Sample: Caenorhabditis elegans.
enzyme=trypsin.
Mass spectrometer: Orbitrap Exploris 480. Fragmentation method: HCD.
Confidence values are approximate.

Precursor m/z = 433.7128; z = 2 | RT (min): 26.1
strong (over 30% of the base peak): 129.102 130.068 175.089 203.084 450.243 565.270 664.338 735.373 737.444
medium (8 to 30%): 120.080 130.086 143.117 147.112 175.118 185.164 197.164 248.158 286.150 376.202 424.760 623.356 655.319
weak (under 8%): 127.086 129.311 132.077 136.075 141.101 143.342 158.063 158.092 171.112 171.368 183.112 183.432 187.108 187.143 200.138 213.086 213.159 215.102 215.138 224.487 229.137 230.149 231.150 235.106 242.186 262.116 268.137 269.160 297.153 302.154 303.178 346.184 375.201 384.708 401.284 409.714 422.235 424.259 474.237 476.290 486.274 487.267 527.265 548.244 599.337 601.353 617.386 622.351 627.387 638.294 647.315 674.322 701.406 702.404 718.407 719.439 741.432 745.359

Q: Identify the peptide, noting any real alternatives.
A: {"MAVDFQR": "firm"}

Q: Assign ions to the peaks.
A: 120.080 [F immonium], 143.117 [AV-CO internal], 158.092 [y1-NH3+], 171.112 [AV internal], 175.089 [a2+], 175.118 [y1+], 187.108 [VD-CO internal], 203.084 [b2+], 215.102 [VD internal], 286.150 [y2-NH3+], 302.154 [b3+], 303.178 [y2+], 450.243 [y3+], 548.244 [y4-NH3+], 565.270 [y4+], 647.315 [y5-NH3+], 664.338 [y5+], 735.373 [y6+]

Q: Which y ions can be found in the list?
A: y1, y2, y3, y4, y5 and y6.

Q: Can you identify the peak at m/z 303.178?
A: You are looking at y2+ at m/z 303.178, which corresponds to the last 2 residues (QR), charge 1+.

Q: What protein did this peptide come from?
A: F-box domain-containing protein (pes-2.1, G5ECQ5), residues 51 to 57.

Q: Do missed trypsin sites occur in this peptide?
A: No missed cleavages.